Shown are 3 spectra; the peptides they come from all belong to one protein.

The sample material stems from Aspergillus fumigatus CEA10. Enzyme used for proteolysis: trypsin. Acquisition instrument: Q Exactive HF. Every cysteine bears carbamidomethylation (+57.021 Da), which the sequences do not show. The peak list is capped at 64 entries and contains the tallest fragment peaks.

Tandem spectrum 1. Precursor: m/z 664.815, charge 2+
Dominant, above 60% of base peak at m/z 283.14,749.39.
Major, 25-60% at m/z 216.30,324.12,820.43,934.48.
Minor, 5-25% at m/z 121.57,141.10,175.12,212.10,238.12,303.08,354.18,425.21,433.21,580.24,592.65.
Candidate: (pyro)-QDPANAPNIYSR 99%
Identified fragments: 175.12 is y1 | 212.10 is internal PN | 283.14 is internal PAN | 324.12 is b3 | 354.18 is internal PANA | 425.21 is y3 | 580.24 is b6 | 749.39 is y6 | 820.43 is y7 | 934.48 is y8

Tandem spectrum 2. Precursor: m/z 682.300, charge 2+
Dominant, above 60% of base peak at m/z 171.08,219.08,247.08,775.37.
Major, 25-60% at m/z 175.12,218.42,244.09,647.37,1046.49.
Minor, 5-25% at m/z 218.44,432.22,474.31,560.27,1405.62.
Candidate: DMAGDVSQQAADR 99%
Identified fragments: 175.12 is y1 | 219.08 is a2 | 244.09 is internal AGD | 247.08 is b2 | 432.22 is y4 | 775.37 is y7 | 1046.49 is y10

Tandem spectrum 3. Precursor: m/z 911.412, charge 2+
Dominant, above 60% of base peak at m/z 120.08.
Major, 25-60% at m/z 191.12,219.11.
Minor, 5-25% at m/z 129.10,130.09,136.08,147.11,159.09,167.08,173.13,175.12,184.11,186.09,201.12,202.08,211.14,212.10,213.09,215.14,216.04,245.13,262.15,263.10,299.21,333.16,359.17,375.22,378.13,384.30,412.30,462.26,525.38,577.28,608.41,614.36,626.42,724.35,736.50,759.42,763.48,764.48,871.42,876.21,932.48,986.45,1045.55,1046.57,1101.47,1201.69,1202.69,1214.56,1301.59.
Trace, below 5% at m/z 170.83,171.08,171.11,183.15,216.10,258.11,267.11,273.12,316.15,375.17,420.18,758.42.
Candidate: FANSTSLDDFFDSLDK 99%
Identified fragments: 120.08 is immonium F | 129.10 is y1-18 | 130.09 is y1-17 | 147.11 is y1 | 173.13 is internal SL-28 | 186.09 is internal AN | 191.12 is a2 | 201.12 is internal SL | 202.08 is internal NS | 219.11 is b2 | 263.10 is internal DF | 273.12 is internal ANS | 316.15 is internal SLD | 333.16 is b3 | 375.22 is y3 | 378.13 is internal DDF | 420.18 is b4 | 462.26 is y4 | 577.28 is y5 | 724.35 is y6 | 871.42 is y7 | 986.45 is y8 | 1101.47 is y9 | 1214.56 is y10 | 1301.59 is y11

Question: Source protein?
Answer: Uncharacterized protein (KXV57_006215, A0A229W892).

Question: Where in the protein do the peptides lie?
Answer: DMAGDVSQQAADR (159-171), FANSTSLDDFFDSLDK (357-372), QDPANAPNIYSR (688-699).

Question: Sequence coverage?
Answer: 41 of 880 residues covered (5%).